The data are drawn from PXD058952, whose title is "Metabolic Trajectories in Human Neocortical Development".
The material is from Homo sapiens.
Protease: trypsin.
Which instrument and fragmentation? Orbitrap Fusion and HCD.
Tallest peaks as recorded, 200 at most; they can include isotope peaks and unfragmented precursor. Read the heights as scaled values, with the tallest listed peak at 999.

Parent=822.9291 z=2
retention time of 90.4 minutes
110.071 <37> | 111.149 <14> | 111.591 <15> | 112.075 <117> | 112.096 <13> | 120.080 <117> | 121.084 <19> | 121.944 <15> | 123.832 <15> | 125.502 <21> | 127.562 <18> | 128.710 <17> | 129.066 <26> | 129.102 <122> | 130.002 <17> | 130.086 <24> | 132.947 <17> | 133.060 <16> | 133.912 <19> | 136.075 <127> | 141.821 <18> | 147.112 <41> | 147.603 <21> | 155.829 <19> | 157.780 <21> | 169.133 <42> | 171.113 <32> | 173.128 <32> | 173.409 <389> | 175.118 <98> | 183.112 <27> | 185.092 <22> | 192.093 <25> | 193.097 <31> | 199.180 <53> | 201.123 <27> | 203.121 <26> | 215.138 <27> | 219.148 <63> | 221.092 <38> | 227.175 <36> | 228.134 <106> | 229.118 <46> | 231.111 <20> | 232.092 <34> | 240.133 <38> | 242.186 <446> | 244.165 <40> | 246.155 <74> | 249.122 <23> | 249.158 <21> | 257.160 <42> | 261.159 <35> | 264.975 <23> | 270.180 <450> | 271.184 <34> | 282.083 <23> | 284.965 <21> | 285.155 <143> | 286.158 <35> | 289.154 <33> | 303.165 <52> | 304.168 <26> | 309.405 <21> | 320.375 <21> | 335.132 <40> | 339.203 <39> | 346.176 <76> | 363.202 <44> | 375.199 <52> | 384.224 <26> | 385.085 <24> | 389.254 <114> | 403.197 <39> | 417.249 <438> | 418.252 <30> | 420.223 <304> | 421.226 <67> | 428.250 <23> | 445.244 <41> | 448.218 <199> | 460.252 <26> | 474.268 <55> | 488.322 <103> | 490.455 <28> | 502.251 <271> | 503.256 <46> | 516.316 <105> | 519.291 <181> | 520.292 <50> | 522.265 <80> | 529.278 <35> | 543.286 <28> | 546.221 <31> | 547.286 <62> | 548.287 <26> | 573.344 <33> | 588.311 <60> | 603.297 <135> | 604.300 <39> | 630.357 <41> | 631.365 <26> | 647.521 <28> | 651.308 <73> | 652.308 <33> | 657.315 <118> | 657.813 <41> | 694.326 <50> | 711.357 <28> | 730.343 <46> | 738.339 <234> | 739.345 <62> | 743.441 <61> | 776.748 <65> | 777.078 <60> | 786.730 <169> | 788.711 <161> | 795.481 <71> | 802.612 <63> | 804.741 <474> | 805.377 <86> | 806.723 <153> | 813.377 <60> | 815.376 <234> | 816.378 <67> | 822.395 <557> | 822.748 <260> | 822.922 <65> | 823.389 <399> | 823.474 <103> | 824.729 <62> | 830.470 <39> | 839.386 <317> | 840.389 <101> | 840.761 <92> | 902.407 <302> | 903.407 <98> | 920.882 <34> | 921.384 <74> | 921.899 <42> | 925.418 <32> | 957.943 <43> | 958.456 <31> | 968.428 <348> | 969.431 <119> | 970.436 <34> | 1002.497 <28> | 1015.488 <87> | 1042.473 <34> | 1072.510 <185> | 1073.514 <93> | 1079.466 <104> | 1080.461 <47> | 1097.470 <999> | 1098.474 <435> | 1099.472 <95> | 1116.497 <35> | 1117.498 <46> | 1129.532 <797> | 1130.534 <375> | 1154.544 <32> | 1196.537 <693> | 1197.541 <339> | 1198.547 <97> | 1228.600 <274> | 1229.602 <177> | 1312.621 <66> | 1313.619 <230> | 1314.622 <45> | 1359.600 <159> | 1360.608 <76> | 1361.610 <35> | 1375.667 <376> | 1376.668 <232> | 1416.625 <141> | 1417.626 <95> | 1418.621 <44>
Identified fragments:
- 147.112: y1 +K
- 502.251: y4 +PEE
- 603.297: y5 +T
- 815.376: y7 +PD
- 902.407: y8 +S
- 1015.488: y9 +L
- 1072.510: y10 +G
- 1129.532: y11 +G
- 1228.600: y12 +V
- 1375.667: y13 +F
- 270.180: b2 +K[Formyl]I
- 417.249: b3 +F
- 516.316: b4 +V
- 630.357: b6 +GG
- 743.441: b7 +L
- 830.470: b8 +S
- 130.086: y1-NH3
- 129.102: a1
- 242.186: a2
- 389.254: a3
- 488.322: a4
- 822.922: prec 2+
- 228.134: GGL internal
- 120.080: imm F
- 121.084: imm F M+1
- 271.184: b2 M+1
- 418.252: b3 M+1
- 503.256: y4 M+1
- 604.300: y5 M+1
- 631.365: b6 M+1
- 816.378: y7 M+1
- 903.407: y8 M+1
- 1073.514: y10 M+1
- 1130.534: y11 M+1
- 1229.602: y12 M+1
- 1376.668: y13 M+1
Candidate peptides:
* K[Formyl]IFVGGLSPDTPEEK (prob. 0.90)
Monoisotopic mass: 1643.8407 Da | Precursor mass error: +1.8 ppm | From protein: Heterogeneous nuclear ribonucleoprotein D0 (HNRNPD, Q14103) | Organism: Homo sapiens | Measured neutral mass: 1643.844 Da | Order not fixed by the main ion series: K1-I2, P9-D10, P12-E14